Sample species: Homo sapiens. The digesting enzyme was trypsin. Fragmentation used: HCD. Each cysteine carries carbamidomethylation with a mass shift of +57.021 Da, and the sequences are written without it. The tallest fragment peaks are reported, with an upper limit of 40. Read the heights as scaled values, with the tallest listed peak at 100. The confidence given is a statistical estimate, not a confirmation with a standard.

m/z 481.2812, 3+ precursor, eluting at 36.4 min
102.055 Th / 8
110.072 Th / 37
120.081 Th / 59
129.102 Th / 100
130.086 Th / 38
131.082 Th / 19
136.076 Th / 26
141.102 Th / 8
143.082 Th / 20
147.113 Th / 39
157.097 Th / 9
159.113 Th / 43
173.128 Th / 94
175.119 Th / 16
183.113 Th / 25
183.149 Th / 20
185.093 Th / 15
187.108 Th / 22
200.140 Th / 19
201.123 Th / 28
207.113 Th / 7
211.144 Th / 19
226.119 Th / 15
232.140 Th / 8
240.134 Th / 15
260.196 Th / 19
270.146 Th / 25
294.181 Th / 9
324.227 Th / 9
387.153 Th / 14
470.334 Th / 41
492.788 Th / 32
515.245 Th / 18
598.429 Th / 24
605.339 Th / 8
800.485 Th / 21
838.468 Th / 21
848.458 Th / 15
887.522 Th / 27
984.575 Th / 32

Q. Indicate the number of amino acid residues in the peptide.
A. Its length is 14 residues.

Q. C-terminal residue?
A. The residue is lysine (K).

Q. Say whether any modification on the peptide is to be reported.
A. The answer is no.

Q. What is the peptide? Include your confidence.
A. VSISAPSSDKPLIK [99%]

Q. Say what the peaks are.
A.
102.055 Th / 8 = unassigned
110.072 Th / 37 = unassigned
120.081 Th / 59 = unassigned
129.102 Th / 100 = y1-18
130.086 Th / 38 = y1-17
131.082 Th / 19 = unassigned
136.076 Th / 26 = unassigned
141.102 Th / 8 = unassigned
143.082 Th / 20 = unassigned
147.113 Th / 39 = y1
157.097 Th / 9 = unassigned
159.113 Th / 43 = a2
173.128 Th / 94 = unassigned
175.119 Th / 16 = unassigned
183.113 Th / 25 = unassigned
183.149 Th / 20 = unassigned
185.093 Th / 15 = unassigned
187.108 Th / 22 = b2
200.140 Th / 19 = unassigned
201.123 Th / 28 = unassigned
207.113 Th / 7 = unassigned
211.144 Th / 19 = unassigned
226.119 Th / 15 = unassigned
232.140 Th / 8 = unassigned
240.134 Th / 15 = unassigned
260.196 Th / 19 = y2
270.146 Th / 25 = unassigned
294.181 Th / 9 = unassigned
324.227 Th / 9 = internal PLI
387.153 Th / 14 = internal PSSD
470.334 Th / 41 = y4
492.788 Th / 32 = y9(2+)
515.245 Th / 18 = internal PSSDK
598.429 Th / 24 = y5
605.339 Th / 8 = unassigned
800.485 Th / 21 = y7
838.468 Th / 21 = unassigned
848.458 Th / 15 = unassigned
887.522 Th / 27 = y8
984.575 Th / 32 = y9

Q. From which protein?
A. Lysosomal cobalamin transporter ABCD4 (ABCD4, O14678), residues 392 to 405.

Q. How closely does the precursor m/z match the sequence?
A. +2.1 ppm, based on a calculated m/z of 481.2802.

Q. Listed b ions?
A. b2.

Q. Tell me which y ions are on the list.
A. y1, y2, y4, y5, y7, y8 and y9.